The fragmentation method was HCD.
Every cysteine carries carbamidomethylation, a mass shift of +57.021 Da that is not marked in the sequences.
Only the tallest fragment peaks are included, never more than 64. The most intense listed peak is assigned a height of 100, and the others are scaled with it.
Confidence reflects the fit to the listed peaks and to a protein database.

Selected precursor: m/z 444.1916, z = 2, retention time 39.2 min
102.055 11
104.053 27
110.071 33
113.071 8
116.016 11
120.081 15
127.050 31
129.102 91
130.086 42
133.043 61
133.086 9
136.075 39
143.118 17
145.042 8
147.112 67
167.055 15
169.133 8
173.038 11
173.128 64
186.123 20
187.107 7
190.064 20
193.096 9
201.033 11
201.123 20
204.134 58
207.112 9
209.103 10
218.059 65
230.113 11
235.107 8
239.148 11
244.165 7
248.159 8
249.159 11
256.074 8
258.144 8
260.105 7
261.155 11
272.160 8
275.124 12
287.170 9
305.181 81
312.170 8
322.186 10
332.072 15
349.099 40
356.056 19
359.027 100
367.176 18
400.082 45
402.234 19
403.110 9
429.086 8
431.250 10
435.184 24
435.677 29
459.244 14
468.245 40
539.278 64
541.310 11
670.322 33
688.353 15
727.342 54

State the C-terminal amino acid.
Lysine, symbol K.

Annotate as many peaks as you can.
147.112 y1, 204.134 y2, 305.181 y3, 468.245 y4, 539.278 y5, 670.322 y6, 727.342 y7, 218.059 b2, 349.099 b3, 129.102 y1-18, 130.086 y1-17, 186.123 y2-18, 187.107 y2-17, 287.170 y3-18, 133.043 a1, 190.064 a2, 435.184 precursor-18^2, 435.677 precursor-17^2, 207.112 internal-AY-28, 235.107 internal-AY, 260.105 internal-GMA, 104.053 M immonium, 136.075 Y immonium

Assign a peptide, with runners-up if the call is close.
CGMAYTGK, 99%

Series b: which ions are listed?
b2 and b3.

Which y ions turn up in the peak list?
y1, y2, y3, y4, y5, y6 and y7.

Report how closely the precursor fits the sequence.
By calculation the m/z is 444.1911, which means an error of +1.1 ppm.